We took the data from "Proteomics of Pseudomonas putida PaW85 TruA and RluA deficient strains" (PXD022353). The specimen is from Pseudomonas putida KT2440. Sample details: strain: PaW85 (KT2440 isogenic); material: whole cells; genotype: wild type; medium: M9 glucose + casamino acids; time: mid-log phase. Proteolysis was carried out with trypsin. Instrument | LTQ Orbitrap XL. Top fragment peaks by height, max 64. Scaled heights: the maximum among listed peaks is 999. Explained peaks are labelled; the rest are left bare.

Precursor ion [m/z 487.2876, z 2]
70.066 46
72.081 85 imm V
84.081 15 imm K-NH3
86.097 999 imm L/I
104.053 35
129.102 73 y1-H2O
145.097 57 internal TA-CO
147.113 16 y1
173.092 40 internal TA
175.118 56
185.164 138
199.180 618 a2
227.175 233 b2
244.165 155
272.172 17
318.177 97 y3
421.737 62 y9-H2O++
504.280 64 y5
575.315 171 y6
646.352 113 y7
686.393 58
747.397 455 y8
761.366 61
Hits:
1. LLTAASVNGK | 0.98
Mods: none | Calculated mass: 972.5604 Da | Precursor error: +0.3 ppm | Explained intensity: 85% | Bonds covered: 6 of 9 | Protein: L-threonine aldolase (ltaE, Q88R13) | Residues: 107-116 | Taxon: Pseudomonas putida | Measured neutral mass: 972.561 Da